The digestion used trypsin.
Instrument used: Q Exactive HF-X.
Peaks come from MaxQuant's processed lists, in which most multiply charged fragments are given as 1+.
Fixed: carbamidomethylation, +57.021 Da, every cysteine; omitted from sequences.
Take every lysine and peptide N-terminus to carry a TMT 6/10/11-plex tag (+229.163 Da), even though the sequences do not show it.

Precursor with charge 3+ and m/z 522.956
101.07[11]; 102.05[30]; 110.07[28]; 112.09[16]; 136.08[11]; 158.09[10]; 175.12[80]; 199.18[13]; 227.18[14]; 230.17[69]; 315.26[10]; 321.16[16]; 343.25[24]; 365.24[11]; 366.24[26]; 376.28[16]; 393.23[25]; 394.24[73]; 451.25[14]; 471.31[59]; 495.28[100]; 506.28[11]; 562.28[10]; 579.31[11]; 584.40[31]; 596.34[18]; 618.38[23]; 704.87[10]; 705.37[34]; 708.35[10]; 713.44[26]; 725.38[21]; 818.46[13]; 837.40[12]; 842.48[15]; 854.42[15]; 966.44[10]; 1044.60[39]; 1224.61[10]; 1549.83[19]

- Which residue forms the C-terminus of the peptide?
  That is arginine (R).

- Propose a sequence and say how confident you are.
  * LQLEEEQHRR (99%)

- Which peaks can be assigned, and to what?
  175.12 -> y1+, 596.34 -> y4+, 725.38 -> y5+, 854.42 -> y6+, 1224.61 -> y9+, 343.25 -> b1+, 471.31 -> b2+, 584.40 -> b3+, 713.44 -> b4+, 842.48 -> b5+, 158.09 -> y1-NH3+, 451.25 -> y3-NH3+, 579.31 -> y4-NH3+, 708.35 -> y5-NH3+, 837.40 -> y6-NH3+, 966.44 -> y7-NH3+, 315.26 -> a1+, 101.07 -> imm. Q, 102.05 -> imm. E, 110.07 -> imm. H, 112.09 -> imm. R-NH3, 230.17 -> intact tag

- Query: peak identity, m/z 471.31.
  The identity of the m/z 471.31 peak is b2+: the first 2 residues (LQ), charge 1+.

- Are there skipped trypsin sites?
  1 altogether: after R9.

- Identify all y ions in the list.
  y1, y4, y5, y6 and y9.

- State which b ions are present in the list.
  b1, b2, b3, b4 and b5.